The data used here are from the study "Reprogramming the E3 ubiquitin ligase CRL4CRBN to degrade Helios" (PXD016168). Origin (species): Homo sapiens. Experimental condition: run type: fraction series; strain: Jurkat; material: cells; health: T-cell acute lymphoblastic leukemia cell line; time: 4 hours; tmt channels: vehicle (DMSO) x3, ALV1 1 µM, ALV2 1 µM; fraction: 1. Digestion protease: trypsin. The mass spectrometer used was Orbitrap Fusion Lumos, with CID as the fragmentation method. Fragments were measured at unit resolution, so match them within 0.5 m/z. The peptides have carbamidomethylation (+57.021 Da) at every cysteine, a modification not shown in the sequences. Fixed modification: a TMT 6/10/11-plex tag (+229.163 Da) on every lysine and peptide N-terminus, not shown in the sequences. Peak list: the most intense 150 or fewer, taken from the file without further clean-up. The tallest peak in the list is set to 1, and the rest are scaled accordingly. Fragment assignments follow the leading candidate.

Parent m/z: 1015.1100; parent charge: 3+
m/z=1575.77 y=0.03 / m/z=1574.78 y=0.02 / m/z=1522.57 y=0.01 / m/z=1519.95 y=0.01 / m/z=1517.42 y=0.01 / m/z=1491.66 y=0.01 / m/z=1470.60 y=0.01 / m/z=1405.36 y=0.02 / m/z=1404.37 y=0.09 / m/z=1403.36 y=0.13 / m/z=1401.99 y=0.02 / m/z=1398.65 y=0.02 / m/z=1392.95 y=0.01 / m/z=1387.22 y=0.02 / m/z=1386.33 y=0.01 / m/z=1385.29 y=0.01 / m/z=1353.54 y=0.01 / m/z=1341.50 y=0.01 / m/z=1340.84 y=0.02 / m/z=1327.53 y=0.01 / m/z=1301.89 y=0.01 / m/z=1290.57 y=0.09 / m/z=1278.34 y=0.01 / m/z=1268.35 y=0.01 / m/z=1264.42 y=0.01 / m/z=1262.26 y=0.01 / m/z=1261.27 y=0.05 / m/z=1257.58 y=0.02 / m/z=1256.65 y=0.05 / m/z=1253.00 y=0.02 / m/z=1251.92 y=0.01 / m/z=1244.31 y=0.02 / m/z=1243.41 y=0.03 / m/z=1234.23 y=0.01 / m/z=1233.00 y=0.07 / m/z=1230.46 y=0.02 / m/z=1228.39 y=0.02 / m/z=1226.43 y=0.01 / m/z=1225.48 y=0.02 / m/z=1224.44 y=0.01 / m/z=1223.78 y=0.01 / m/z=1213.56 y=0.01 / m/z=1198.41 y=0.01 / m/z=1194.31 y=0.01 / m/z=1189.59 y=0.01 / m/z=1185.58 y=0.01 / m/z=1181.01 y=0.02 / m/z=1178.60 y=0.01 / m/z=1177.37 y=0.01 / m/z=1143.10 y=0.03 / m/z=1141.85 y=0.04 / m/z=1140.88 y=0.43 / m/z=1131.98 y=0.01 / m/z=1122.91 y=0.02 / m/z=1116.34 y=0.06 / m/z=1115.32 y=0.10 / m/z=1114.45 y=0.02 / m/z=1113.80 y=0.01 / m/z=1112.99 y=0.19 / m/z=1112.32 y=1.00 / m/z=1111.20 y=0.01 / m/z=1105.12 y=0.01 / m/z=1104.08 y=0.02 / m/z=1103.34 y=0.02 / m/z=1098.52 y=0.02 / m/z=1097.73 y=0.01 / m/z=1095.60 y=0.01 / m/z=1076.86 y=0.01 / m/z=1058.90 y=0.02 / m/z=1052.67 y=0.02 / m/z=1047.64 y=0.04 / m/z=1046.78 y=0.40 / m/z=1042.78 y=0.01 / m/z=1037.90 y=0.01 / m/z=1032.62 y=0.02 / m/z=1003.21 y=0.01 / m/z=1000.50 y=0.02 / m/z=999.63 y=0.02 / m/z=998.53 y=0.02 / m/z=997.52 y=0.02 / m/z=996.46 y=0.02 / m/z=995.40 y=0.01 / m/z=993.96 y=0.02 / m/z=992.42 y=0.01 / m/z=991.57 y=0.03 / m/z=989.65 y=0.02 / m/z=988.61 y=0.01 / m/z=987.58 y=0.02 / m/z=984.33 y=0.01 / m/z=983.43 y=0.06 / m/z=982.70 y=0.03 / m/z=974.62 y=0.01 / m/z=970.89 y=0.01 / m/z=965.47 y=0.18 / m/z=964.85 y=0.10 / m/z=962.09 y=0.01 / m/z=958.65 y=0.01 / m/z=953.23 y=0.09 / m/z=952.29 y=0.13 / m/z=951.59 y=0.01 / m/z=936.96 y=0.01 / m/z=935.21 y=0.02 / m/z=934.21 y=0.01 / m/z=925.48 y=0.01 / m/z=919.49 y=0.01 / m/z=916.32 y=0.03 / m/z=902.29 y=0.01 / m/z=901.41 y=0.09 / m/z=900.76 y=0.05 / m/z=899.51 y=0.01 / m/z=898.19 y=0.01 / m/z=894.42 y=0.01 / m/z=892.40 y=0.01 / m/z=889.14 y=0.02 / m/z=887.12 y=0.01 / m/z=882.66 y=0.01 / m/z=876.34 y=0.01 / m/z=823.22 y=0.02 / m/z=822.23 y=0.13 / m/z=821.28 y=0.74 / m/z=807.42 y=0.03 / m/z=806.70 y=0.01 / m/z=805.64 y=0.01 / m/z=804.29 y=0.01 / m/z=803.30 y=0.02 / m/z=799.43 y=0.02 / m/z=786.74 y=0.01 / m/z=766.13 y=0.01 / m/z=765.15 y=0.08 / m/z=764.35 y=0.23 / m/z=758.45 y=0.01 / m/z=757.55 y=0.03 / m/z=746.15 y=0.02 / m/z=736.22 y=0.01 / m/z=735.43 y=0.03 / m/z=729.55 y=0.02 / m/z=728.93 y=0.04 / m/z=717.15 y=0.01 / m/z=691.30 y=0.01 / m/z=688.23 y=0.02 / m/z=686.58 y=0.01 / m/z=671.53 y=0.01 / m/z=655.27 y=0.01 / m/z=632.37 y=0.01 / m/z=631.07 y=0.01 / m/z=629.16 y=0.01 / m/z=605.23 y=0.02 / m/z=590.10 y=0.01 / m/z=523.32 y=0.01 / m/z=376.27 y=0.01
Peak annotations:
821.28,y8
952.29,y9
1115.32,y10
1243.41,y11
1403.36,y12
1122.91,y19^2
799.43,b5
728.93,b10^2
901.41,b13^2
964.85,b14^2
1046.78,b15^2
1112.32,b16^2
1140.88,b17^2
1290.57,b20^2
803.30,y8-18
764.35,b11^2 or y7
804.29,y8-18+i
822.23,y8+i
953.23,y9+i
1116.34,y10+i
1244.31,y11+i
1404.37,y12+i
Candidate: ENQVVELHYDAICQYMGPSDTDDD
Certainty: confident
Modifications: only the fixed ones; Share of listed intensity explained: 61%; From protein: G-patch domain and KOW motifs-containing protein (GPKOW, Q92917); Protein positions: 453-476; Organism: Homo sapiens